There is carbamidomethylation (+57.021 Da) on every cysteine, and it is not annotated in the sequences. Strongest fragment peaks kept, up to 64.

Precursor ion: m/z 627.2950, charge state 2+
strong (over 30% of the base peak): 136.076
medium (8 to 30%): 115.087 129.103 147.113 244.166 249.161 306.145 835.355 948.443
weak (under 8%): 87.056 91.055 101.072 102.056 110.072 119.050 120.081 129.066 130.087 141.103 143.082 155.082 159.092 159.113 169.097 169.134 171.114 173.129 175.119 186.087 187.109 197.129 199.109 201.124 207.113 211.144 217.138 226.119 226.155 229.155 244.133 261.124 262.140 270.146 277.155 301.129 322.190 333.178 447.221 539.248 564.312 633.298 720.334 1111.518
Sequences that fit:
1) AAYLDSWNADK [firm]
Modified residues: none; Chemical formula: C56H80N14O19; Error: +2.4 ppm; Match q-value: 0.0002; Protein: Probable alpha/beta-glucosidase agdC (SMACR_08332, A0A8S8ZNX0); Protein's organism: Sordaria macrospora; Measured neutral mass: 1252.575 Da; Order not shown by the fragments: none
Fragment annotation: {"y1+": 147.113, "y2+": 262.140, "y3+": 333.178, "y4+": 447.221, "y5+": 633.298, "y6+": 720.334, "y7+": 835.355, "y8+": 948.443, "y9+": 1111.518, "b2+": 143.082, "b3+": 306.145, "y1-H2O+": 129.103, "y1-NH3+": 130.087, "y2-H2O+": 244.133, "a2+": 115.087, "int. NA": 186.087, "int. YL-CO": 249.161, "int. YL": 277.155, "int. WN": 301.129, "imm. N": 87.056, "imm. Y": 136.076, "imm. W": 159.092}

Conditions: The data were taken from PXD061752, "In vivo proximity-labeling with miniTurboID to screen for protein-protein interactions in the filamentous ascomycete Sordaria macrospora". organism=Sordaria macrospora. For digestion, trypsin was used. Instrument = Q Exactive HF. The peak lists were processed by MaxQuant, which moves fragments of known charge to their 1+ m/z.